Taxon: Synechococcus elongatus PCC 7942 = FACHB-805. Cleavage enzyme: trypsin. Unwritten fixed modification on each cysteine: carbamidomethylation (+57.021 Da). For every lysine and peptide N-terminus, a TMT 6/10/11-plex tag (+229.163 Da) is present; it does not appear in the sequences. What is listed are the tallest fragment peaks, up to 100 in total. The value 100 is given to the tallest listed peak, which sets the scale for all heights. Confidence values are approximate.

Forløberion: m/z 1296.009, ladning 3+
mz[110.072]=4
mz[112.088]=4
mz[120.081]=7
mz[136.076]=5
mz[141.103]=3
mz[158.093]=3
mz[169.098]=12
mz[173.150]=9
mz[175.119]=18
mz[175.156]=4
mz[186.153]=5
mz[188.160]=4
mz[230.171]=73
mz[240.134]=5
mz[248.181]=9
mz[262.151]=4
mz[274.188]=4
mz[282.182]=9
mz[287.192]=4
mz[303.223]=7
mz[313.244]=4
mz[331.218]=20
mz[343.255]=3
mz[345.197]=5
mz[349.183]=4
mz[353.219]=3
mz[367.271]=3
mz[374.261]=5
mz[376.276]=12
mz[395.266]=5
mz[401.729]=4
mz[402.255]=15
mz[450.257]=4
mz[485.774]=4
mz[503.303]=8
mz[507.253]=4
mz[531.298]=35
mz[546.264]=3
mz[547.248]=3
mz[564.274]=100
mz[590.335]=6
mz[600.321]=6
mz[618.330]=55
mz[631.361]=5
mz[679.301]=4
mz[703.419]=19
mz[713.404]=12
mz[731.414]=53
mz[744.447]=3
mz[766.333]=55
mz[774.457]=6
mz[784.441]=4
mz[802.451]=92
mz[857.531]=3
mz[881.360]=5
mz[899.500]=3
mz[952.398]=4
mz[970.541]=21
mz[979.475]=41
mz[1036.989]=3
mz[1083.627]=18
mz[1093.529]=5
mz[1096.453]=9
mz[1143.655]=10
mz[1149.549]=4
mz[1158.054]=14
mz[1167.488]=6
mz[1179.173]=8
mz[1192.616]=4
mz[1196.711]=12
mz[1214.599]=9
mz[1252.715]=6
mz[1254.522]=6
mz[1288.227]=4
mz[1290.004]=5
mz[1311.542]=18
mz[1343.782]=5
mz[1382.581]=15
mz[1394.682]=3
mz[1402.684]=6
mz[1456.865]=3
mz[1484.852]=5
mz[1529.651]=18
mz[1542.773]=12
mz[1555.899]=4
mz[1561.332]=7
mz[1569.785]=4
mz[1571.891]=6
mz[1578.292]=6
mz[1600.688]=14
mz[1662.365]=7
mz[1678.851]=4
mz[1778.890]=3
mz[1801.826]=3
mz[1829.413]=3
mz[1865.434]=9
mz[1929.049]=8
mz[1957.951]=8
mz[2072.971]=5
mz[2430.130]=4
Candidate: TAESIAPAILFIDELDKAFAGSAGSADSDGGTSSR
Confidence: 90%
Chemical formula: C162[13C]8H271N41[15N]2O60; Backbone bonds with an ion: 32 of 34
Peak labels: 175.12: y1 | 262.15: y2 | 349.18: y3 | 507.25: y5 | 564.27: y6 | 679.30: y7 | 766.33: y8 | 881.36: y9 | 952.40: y10 | 1096.45: y12 | 1167.49: y13 | 1254.52: y14 | 1311.54: y15 | 1382.58: y16 | 1529.65: y17 | 1600.69: y18 | 1957.95: y19 | 979.48: y19^2 | 2072.97: y20 | 1036.99: y20^2 | 1093.53: y21^2 | 1158.05: y22^2 | 2430.13: y23 | 1542.77: y29^2 | 1578.29: y30^2 | 331.22: b1 | 402.26: b2 | 531.30: b3 | 618.33: b4 | 731.41: b5 | 802.45: b6 | 899.50: b7 | 970.54: b8 | 1083.63: b9 | 1196.71: b10 | 1343.78: b11 | 1456.87: b12 | 1571.89: b13 | 1929.05: b16 | 1143.66: b17^2 | 1179.17: b18^2 | 1252.72: b19^2 | 1288.23: b20^2 | 158.09: y1-17 | 546.26: y6-18 | 547.25: y6-17 | 1149.55: y22-17^2 | 1569.79: y30-17^2 | 600.32: b4-18 | 713.40: b5-18 | 784.44: b6-18 | 303.22: a1 | 374.26: a2 | 503.30: a3 | 590.34: a4 | 703.42: a5 | 774.46: a6 | 1290.00: p-18^3 | 141.10: AP-28 internal | 169.10: AP internal | 240.13: APA internal | 282.18: IAP internal | 353.22: IAPA internal | 395.27: PAIL internal | 112.09: imm R-17 | 120.08: imm F | 230.17: cleaved tag